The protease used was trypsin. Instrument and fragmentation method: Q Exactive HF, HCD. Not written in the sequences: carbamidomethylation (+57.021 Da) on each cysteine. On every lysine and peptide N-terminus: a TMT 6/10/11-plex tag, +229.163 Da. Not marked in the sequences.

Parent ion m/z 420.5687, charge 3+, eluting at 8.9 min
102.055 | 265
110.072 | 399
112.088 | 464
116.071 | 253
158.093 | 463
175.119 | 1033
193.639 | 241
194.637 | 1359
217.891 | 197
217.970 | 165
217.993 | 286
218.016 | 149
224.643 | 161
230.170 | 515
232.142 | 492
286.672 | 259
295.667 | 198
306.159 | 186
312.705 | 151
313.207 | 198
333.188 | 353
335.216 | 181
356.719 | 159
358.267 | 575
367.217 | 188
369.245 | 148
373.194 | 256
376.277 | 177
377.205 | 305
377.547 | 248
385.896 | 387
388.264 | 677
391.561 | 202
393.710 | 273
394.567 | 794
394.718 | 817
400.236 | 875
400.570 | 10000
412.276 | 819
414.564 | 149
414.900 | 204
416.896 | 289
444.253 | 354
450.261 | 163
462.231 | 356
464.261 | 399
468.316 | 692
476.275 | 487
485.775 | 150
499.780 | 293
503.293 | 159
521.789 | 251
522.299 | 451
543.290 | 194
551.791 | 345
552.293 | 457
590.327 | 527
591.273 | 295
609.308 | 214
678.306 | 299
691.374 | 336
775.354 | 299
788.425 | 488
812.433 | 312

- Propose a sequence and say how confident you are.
  RVPSEEASR
Estimated confidence: 0.99

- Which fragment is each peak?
  102.055 -> E immonium; 112.088 -> R-NH3 immonium; 158.093 -> y1-NH3; 175.119 -> y1; 193.639 -> b1 2+; 230.170 -> tag ion; 333.188 -> y3; 335.216 -> b4 2+; 414.564 -> p-H2O 3+; 414.900 -> p-H2O 3+ isotope; 462.231 -> y4; 464.261 -> b6 2+; 468.316 -> b2-NH3; 499.780 -> b7 2+; 543.290 -> b8 2+; 591.273 -> y5; 678.306 -> y6; 775.354 -> y7